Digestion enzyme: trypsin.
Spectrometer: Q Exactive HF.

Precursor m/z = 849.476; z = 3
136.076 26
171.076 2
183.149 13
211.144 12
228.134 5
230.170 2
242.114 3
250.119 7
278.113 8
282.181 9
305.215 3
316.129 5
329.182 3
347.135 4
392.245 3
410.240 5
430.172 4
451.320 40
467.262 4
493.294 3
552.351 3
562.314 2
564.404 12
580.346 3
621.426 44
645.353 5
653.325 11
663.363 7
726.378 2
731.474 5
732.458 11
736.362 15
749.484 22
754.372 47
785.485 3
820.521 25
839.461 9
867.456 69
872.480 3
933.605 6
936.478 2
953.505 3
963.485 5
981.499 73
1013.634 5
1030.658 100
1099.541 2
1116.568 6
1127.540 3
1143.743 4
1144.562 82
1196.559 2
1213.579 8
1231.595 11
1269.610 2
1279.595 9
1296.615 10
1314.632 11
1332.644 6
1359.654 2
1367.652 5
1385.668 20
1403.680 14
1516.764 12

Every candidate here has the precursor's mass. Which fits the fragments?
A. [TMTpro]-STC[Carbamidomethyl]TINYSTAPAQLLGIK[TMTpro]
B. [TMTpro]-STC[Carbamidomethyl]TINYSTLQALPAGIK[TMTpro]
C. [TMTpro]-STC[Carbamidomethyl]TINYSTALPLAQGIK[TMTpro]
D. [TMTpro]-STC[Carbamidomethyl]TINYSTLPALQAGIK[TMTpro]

Option C, [TMTpro]-STC[Carbamidomethyl]TINYSTALPLAQGIK[TMTpro]. Count of matched b and y ions: 14 for A, 12 for B, 19 for C and 14 for D.

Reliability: 99%
Ions assigned: 136.076 imm. Y | 183.149 LP-CO internal | 211.144 LP internal | 228.134 IN internal | 250.119 NY-CO internal | 278.113 NY internal | 282.181 ALP internal | 305.215 cleaved tag | 329.182 TIN internal | 392.245 b1 | 410.240 PLAQ internal | 451.320 y1 | 467.262 PLAQG internal | 493.294 b2 | 564.404 y2 | 580.346 PLAQGI internal | 621.426 y3 | 653.325 b3 | 726.378 a4 | 731.474 y4-H2O | 732.458 y4-NH3 | 736.362 b4-H2O | 749.484 y4 | 754.372 b4 | 820.521 y5 | 839.461 a5 | 867.456 b5 | 933.605 y6 | 953.505 a6 | 963.485 b6-H2O | 981.499 b6 | 1013.634 y7-NH3 | 1030.658 y7 | 1116.568 a7 | 1127.540 b7-NH3 | 1143.743 y8 | 1144.562 b7 | 1213.579 b8-H2O | 1231.595 b8 | 1314.632 b9-H2O | 1332.644 b9 | 1385.668 b10-H2O | 1403.680 b10 | 1516.764 b11